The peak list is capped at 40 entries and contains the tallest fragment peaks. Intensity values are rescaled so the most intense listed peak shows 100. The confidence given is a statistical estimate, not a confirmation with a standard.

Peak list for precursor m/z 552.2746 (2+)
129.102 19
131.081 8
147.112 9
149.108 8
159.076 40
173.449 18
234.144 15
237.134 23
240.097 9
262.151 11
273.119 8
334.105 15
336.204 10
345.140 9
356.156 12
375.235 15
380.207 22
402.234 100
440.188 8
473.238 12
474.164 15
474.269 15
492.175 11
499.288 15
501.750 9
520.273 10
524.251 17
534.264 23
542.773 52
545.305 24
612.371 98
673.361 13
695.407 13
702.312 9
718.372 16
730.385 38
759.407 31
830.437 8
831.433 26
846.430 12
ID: TGN[Deamidated]AM[Oxidation]PIPASK [0.60]; none of these [0.40]
Annotation:
- 147.112: y1
- 234.144: y2
- 402.234: y4
- 612.371: y6
- 759.407: y7
- 380.207: y7^2+
- 830.437: y8
- 473.238: y9^2+
- 501.750: y10^2+
- 159.076: b2
- 345.140: b4
- 492.175: b5
- 702.312: b7
- 129.102: y1-H2O
- 695.407: y7-CH4SO
- 474.164: b5-H2O
- 131.081: a2
- 520.273: p-CH4SO^2+
- 334.105: internal N[Deamidated]AM[Oxidation]

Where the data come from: Conditions of this sample: material: cell lysate; treatment: vehicle (DMSO); time: 4 h. enzyme=trypsin. Spectra from Orbitrap Fusion.